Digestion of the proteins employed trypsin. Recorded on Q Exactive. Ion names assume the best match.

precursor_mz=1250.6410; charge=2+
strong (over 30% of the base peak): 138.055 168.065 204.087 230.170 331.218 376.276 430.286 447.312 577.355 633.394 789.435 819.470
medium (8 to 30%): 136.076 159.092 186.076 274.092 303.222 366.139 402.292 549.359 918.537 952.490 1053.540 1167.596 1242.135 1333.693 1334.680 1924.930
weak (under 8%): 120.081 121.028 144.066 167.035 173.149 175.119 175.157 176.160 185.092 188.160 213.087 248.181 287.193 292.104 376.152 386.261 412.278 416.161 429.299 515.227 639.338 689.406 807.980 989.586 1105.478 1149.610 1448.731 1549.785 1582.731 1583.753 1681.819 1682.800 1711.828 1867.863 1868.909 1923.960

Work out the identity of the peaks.
376.276  y1 +K[TMT6plex]
447.312  y2 +A
633.394  y3 +W
819.470  y4 +W
918.537  y5 +V
989.586  y6 +A
1149.610  y7 +C[Carbamidomethyl]
1333.693  y9 +PS
1711.828  y12 +YTN
1923.960  y14 +PD
331.218  b1 +[TMT6plex]-T
430.286  b2 +V
577.355  b3 +F
789.435  b5 +PD
952.490  b6 +Y
1053.540  b7 +T
1167.596  b8 +N
1582.731  b12
1681.819  b13 +V
1867.863  b14 +W
429.299  y2-H2O
412.278  b2-H2O
303.222  a1
402.292  a2
549.359  a3
1242.135  precursor-NH3 2+
185.092  int. PS
213.087  int. PD
376.152  int. PDY
416.161  int. PSC[Carbamidomethyl]A
515.227  int. PSC[Carbamidomethyl]AV
120.081  imm F
136.076  imm Y
159.092  imm W
230.170  whole tag

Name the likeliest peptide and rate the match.
[TMT6plex]-TVFPDYTNPSC[Carbamidomethyl]AVWWAK[TMT6plex] [almost certain, 99%]